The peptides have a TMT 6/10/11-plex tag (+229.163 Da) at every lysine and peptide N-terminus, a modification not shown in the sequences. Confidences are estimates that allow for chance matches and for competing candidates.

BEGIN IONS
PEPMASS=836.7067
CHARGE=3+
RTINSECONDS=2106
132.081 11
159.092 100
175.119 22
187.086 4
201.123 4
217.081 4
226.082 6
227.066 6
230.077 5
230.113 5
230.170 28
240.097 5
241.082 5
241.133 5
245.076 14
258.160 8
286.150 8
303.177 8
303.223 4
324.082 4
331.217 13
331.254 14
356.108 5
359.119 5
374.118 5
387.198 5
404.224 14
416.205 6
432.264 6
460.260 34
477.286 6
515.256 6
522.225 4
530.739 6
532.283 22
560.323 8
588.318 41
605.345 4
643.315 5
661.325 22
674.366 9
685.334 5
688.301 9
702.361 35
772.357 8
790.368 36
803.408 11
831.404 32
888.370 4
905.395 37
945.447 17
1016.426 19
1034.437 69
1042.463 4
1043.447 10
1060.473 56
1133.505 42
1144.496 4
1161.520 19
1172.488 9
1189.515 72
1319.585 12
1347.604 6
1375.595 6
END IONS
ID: TEQNENDEWVEDEEQTQR, probability 0.99
Mods: only the fixed ones
Chemical formula: C99[13C]4H155N28[15N]O44
Precursor mass error: +3.8 ppm
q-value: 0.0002
Protein match: Dihydropyrimidine dehydrogenase [NADP(+)] (su(r), Q4TWT4)
Protein positions: 410-427
Neutral mass: 2507.098 Da
Residues the ladder does not order: none
Assignments: 159.092 (W immonium) | 175.119 (y1) | 217.081 (DE-CO internal) | 227.066 (DE-H2O internal) | 230.077 (ND internal) | 230.113 (QT internal) | 230.170 (whole tag) | 245.076 (DE internal) | 286.150 (y2-NH3) | 303.177 (y2) | 303.223 (a1) | 331.217 (b1) | 356.108 (EDE-H2O internal) | 359.119 (END internal) | 374.118 (EDE internal) | 387.198 (y3-NH3) | 404.224 (y3) | 432.264 (a2) | 460.260 (b2) | 515.256 (y4-NH3) | 532.283 (y4) | 560.323 (a3) | 588.318 (b3) | 643.315 (y5-H2O) | 661.325 (y5) | 674.366 (a4) | 685.334 (b4-NH3) | 702.361 (b4) | 772.357 (y6-H2O) | 790.368 (y6) | 803.408 (a5) | 831.404 (b5) | 888.370 (y7-NH3) | 905.395 (y7) | 945.447 (b6) | 1016.426 (y8-H2O) | 1034.437 (y8) | 1042.463 (b7-H2O) | 1043.447 (b7-NH3) | 1060.473 (b7) | 1133.505 (y9) | 1161.520 (a8) | 1172.488 (b8-NH3) | 1189.515 (b8) | 1319.585 (y10) | 1347.604 (a9) | 1375.595 (b9)

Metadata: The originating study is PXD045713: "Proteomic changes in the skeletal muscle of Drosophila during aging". This sample is of Drosophila melanogaster origin. The sample: run type: fraction series; strain: w1118; material: thorax (skeletal muscle), male; mixed conditions: age 1 week and 8 weeks; fraction: 8. Digested with trypsin. The mass spectrometer used was Orbitrap Fusion, with HCD as the fragmentation method.